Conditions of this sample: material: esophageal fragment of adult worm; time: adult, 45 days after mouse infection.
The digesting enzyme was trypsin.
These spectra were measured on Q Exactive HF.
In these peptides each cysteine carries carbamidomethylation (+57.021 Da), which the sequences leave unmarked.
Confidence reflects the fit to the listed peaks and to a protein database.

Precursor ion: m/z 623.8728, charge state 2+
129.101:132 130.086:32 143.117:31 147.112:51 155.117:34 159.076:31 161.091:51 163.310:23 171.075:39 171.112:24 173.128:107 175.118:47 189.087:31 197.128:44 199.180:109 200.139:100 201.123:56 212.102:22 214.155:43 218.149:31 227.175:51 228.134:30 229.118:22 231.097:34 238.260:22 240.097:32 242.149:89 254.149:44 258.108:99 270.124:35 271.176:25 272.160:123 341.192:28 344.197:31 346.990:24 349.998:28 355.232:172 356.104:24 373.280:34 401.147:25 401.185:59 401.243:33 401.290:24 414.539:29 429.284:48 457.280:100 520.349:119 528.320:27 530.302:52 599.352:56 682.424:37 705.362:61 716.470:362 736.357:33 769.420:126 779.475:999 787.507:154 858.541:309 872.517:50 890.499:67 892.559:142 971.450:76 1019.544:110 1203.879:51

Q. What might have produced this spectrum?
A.
1. TSSLAAPVFLIK [secure]

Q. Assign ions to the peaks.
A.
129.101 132 y1-H2O
130.086 32 y1-NH3
143.117 31 none
147.112 51 y1
155.117 34 none
159.076 31 none
161.091 51 a2
163.310 23 none
171.075 39 b2-H2O
171.112 24 none
173.128 107 none
175.118 47 none
189.087 31 b2
197.128 44 none
199.180 109 none
200.139 100 none
201.123 56 none
212.102 22 none
214.155 43 none
218.149 31 none
227.175 51 none
228.134 30 none
229.118 22 none
231.097 34 none
238.260 22 none
240.097 32 none
242.149 89 none
254.149 44 internal SLA-H2O
258.108 99 b3-H2O
270.124 35 none
271.176 25 none
272.160 123 internal SLA
341.192 28 none
344.197 31 internal PVF
346.990 24 none
349.998 28 none
355.232 172 none
356.104 24 none
373.280 34 y3
401.147 25 none
401.185 59 none
401.243 33 none
401.290 24 none
414.539 29 none
429.284 48 none
457.280 100 internal PVFL
520.349 119 y4
528.320 27 none
530.302 52 none
599.352 56 none
682.424 37 none
705.362 61 none
716.470 362 y6
736.357 33 none
769.420 126 none
779.475 999 none
787.507 154 y7
858.541 309 y8
872.517 50 none
890.499 67 none
892.559 142 none
971.450 76 none
1019.544 110 none
1203.879 51 none
Looks chimeric with: ILQLPPVIPTR, charge 2, m/z 623.90; its peaks: y1 175.12, b2 227.18, b3 355.23, y6 682.42, y7 779.48, y8 892.56